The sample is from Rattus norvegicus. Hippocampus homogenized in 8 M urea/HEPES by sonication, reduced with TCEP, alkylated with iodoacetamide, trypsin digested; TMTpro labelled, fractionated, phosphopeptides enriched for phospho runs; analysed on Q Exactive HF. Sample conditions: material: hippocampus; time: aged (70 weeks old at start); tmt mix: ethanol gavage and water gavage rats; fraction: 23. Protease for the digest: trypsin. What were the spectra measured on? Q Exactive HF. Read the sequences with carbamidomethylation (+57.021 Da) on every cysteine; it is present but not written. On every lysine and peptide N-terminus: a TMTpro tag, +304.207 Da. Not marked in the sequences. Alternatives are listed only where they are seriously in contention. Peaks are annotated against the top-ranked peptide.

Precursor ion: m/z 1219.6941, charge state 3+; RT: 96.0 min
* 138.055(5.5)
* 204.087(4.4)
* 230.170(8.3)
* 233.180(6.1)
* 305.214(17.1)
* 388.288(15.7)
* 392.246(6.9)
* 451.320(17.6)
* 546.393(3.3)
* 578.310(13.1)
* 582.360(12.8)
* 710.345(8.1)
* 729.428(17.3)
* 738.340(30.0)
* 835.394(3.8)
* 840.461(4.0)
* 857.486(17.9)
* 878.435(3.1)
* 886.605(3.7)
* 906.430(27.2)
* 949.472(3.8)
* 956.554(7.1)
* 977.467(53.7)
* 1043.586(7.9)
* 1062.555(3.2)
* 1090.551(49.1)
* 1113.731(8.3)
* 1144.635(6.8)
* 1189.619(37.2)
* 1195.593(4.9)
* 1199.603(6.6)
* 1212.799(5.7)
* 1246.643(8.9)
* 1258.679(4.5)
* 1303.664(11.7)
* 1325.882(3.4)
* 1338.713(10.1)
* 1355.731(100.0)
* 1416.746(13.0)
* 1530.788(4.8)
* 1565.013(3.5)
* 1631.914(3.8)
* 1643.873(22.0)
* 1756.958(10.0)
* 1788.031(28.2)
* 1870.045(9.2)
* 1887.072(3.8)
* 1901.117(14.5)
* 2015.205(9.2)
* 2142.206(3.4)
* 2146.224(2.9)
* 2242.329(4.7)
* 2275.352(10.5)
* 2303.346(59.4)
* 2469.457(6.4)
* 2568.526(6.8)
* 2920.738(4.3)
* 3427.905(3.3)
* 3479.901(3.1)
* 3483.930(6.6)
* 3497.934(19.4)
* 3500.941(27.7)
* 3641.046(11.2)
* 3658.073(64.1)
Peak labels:
m/z 451.320: y1 +K
m/z 582.360: y2 +M
m/z 729.428: y3 +F
m/z 857.486: y4 +Q
m/z 956.554: y5 +V
m/z 1043.586: y6 +S
m/z 1144.635: y7 +T
m/z 1258.679: y8 +N
m/z 1355.731: y9 +P
m/z 1788.031: y10 +K
m/z 1901.117: y11 +L
m/z 392.246: b1 +S
m/z 578.310: b3 +GE
m/z 738.340: b4 +C
m/z 835.394: b5 +P
m/z 906.430: b6 +A
m/z 977.467: b7 +A
m/z 1090.551: b8 +I
m/z 1189.619: b9 +V
m/z 1246.643: b10 +G
m/z 1303.664: b11 +G
m/z 1416.746: b12 +I
m/z 1530.788: b13 +N
m/z 1643.873: b14 +L
m/z 1756.958: b15 +L
m/z 1870.045: b16 +L
m/z 840.461: y4-NH3
m/z 1338.713: y9-NH3
m/z 710.345: a4
m/z 878.435: a6
m/z 949.472: a7
m/z 1062.555: a8
m/z 546.393: internal LK
m/z 305.214: tag ion
Shortlist:
* SGECPAAIVGGINLLLKPNTSVQFMK [99%]
Mods: only the fixed ones; Chemical formula: C145[13C]21H277N35[15N]6O45S2; Protein: Fatty acid synthase (Fasn, P12785); Position in protein: 177-202; Measured neutral mass: 3656.060 Da